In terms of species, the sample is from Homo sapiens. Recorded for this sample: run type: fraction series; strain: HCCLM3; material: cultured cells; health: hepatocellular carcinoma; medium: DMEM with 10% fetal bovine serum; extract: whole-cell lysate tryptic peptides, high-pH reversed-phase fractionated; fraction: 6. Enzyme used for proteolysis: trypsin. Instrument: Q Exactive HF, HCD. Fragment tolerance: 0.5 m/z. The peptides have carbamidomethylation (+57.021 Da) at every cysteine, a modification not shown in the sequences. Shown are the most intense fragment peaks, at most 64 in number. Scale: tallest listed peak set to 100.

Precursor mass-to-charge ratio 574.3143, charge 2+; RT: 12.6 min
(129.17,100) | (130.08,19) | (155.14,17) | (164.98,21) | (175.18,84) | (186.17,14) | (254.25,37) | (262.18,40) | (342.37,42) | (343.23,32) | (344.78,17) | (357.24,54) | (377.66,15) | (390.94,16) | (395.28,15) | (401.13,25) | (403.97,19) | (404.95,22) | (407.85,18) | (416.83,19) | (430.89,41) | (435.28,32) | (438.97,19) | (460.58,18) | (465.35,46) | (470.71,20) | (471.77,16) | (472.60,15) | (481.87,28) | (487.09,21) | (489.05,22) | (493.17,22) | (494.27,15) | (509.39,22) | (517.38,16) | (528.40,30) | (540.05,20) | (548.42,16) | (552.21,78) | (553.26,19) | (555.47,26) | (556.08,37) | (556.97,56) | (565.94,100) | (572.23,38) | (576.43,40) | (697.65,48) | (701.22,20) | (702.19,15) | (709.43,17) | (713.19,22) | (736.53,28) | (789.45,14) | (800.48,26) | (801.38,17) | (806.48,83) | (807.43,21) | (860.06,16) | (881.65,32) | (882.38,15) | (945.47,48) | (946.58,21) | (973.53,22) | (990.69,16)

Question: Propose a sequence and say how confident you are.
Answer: GQRPHHFLR
Estimated probability: 99%

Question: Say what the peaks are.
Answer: {"175.18": "y1", "806.48": "y6", "357.24": "b6²⁺", "342.37": "b3", "430.89": "b7²⁺", "576.43": "b5", "572.23": "y4", "435.28": "y3", "481.87": "y7²⁺", "973.53": "b8", "807.43": "y6 isotope", "403.97": "y6²⁺", "709.43": "y5", "186.17": "b2", "789.45": "y6-NH3"}

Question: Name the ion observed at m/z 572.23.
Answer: Ion y4 is the peak at m/z 572.23: the last 4 residues (HFLR), charge 1+.